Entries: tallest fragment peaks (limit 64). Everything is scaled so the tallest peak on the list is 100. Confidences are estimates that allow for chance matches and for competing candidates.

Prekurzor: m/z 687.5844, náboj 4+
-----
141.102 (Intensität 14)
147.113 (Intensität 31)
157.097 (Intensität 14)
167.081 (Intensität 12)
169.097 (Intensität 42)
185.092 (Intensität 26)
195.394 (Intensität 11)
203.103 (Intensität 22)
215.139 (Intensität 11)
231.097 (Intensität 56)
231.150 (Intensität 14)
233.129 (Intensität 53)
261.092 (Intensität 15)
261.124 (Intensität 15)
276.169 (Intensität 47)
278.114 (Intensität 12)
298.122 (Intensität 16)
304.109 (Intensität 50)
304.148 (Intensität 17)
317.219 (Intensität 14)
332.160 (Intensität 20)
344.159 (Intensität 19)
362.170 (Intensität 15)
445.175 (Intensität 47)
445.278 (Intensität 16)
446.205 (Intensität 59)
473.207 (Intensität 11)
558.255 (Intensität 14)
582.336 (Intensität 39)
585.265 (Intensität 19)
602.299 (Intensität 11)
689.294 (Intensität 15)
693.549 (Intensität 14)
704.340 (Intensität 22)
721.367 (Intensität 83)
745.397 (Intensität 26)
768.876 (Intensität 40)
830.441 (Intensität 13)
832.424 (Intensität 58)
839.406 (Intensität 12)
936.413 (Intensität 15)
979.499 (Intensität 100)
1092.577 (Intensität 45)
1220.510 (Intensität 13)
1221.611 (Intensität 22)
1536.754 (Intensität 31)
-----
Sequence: FKPAYNPYTEPSMEIFSYHQGLK (near certain)
Modified residues: none
Matched intensity: 81%
Bonds covered: 12 of 22
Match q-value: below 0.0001
Source protein: Phenylalanine--tRNA ligase alpha subunit (FARSA, A7MBD4)
Position in protein: 405-427
Observed mass: 2746.308 Da
Fragment annotation: 147.113 y1+, 317.219 y3+, 445.278 y4+, 582.336 y5+, 745.397 y6+, 832.424 y7+, 979.499 y8+, 1092.577 y9+, 1221.611 y10+, 1536.754 y13+, 768.876 y13++, 276.169 b2+, 721.367 b6+, 704.340 b6-NH3+, 141.102 internal PA-CO, 157.097 internal PS-CO, 167.081 internal PS-H2O, 169.097 internal PA, 185.092 internal PS, 203.103 internal TE-CO, 231.097 internal TE, 233.129 internal PY-CO, 261.092 internal ME, 261.124 internal PY, 278.114 internal YN, 332.160 internal PAY, 344.159 internal PYT-H2O, 362.170 internal PYT, 445.175 internal EPSM, 446.205 internal PAYN, 558.255 internal PSMEI

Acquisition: The sample originates from Bos taurus. The study asks how an enhanced plane of nutrition in early life affects the anterior pituitary proteome of heifer calves. Calves were fed a high or moderate plane of nutrition from 3 to 21 weeks of age. Anterior pituitary tissue was then harvested for label-free proteomics. Sample details: material: anterior pituitary; time: 21 weeks of age. The digest was prepared with trypsin. Tandem mass spectra were obtained on Q Exactive HF by means of HCD fragmentation.